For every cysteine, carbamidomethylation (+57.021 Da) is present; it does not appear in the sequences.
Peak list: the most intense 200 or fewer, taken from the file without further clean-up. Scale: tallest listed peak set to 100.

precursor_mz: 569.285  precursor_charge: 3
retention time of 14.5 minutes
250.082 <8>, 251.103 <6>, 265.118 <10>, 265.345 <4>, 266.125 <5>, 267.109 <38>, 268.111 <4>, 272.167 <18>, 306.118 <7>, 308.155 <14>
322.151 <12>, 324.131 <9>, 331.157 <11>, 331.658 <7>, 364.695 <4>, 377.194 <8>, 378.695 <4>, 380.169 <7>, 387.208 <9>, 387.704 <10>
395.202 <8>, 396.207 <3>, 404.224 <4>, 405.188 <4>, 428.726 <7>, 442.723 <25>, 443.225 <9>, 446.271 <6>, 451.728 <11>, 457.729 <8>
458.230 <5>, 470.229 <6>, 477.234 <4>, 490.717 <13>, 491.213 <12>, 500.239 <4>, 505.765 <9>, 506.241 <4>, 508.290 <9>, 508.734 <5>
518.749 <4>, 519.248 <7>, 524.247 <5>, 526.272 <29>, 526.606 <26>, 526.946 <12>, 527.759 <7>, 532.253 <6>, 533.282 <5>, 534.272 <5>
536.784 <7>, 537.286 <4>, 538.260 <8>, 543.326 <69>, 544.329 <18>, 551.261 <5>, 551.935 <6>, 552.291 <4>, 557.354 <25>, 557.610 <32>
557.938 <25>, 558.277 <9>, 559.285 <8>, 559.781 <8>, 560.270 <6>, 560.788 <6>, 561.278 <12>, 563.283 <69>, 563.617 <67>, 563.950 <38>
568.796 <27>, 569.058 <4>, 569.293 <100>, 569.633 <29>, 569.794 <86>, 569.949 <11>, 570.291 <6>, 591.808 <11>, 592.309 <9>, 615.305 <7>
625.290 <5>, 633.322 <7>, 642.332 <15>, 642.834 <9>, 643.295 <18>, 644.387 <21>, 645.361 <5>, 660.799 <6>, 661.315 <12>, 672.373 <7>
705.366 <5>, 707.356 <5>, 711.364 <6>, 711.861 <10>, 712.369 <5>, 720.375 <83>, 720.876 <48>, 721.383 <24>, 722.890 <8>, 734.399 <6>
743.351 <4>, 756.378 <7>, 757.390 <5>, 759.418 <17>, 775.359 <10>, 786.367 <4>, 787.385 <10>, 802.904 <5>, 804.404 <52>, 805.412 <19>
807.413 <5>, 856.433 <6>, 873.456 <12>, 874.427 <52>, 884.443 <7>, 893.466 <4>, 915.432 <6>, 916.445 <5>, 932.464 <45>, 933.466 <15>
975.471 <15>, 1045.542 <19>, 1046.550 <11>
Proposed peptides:
1) EHGVTHLQCTPSLAR: 99%
Explained intensity: 53% | Cleavages seen: 10 of 14 | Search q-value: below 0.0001 | Organism: Myxococcus xanthus | Order taken from the database: C9-T10, S12-R15
Ions assigned: {"720.375": "y13++", "563.283": "precursor-H2O+++", "543.326": "y5", "563.617": "precursor-H2O+++ isotope", "804.404": "y7", "720.876": "y13++ isotope", "932.464": "y8", "267.109": "b2", "563.950": "precursor-H2O+++ 2nd isotope", "526.272": "y14+++", "526.606": "y14+++ isotope", "442.723": "b8-H2O++", "721.383": "y13++ 2nd isotope", "805.412": "y7 isotope", "1045.542": "y9", "272.167": "y5++", "544.329": "y5 isotope", "643.295": "b6-H2O", "642.332": "y11++", "933.466": "y8 isotope", "322.151": "b6-H2O++", "451.728": "b8++", "591.808": "y10++", "331.157": "b6++", "1046.550": "y9 isotope", "387.704": "b7++", "787.385": "y7-NH3", "711.861": "y13-NH3++", "642.834": "y11++ isotope", "443.225": "b8-H2O++ isotope", "592.309": "y10++ isotope", "324.131": "b3", "457.729": "y8-H2O++", "395.202": "internal-HGVT", "756.378": "b7-H2O", "633.322": "y11-H2O++", "884.443": "b8-H2O", "306.118": "b3-H2O", "331.658": "b6++ isotope", "711.364": "y13-H2O++", "446.271": "y4", "915.432": "y8-NH3", "712.369": "y13-NH3++ isotope", "524.247": "b5", "458.230": "y8-H2O++ isotope", "378.695": "b7-H2O++", "268.111": "b2 isotope", "405.188": "b4-H2O", "506.241": "b5-H2O", "396.207": "internal-HGVT isotope"}

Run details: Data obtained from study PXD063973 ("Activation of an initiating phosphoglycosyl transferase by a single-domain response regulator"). Sample origin: Myxococcus xanthus DK 1622. Sample conditions: strain: DK1622 background; material: cells. Protease used: trypsin. The instrument was Orbitrap Exploris 480, and the fragmentation method was HCD.